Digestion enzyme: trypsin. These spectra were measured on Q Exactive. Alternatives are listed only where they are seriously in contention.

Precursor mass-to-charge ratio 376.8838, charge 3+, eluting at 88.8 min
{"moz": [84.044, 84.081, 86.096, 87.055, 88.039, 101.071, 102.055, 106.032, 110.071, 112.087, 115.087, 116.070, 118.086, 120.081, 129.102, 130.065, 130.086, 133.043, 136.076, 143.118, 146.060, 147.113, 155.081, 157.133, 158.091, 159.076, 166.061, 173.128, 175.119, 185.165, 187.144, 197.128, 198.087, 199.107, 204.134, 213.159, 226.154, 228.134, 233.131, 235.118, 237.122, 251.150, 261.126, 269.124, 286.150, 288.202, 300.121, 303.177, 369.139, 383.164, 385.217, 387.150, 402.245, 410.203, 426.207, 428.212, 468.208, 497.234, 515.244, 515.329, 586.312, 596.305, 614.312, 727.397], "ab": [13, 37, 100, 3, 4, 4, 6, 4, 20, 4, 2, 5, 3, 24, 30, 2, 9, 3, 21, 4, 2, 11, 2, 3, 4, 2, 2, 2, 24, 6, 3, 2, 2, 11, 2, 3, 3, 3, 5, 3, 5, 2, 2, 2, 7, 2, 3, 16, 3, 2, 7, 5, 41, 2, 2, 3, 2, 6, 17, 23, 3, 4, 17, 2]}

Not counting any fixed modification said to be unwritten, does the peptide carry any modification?
None.

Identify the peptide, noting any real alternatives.
KPSDSVIVQR
Confidence in the match: 99%
Other candidates: none

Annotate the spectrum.
86.096 (L/I immonium); 402.245 (y3); 84.081 (K-NH3 immonium); 175.119 (y1); 515.329 (y4); 515.244 (b5); 614.312 (b6); 303.177 (y2); 84.044 (Q-NH3 immonium); 286.150 (y2-NH3); 385.217 (y3-NH3); 497.234 (b5-H2O); 185.165 (internal-VI-CO); 387.150 (internal-PSDS); 101.071 (Q immonium); 112.087 (R-NH3 immonium); 88.039 (D immonium); 158.091 (y1-NH3); 596.305 (b6-H2O); 226.154 (b2); 213.159 (internal-VI); 228.134 (internal-VQ); 428.212 (b4); 300.121 (internal-PSD); 727.397 (b7); 410.203 (b4-H2O)

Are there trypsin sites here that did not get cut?
It has none.

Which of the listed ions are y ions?
y1, y2, y3 and y4.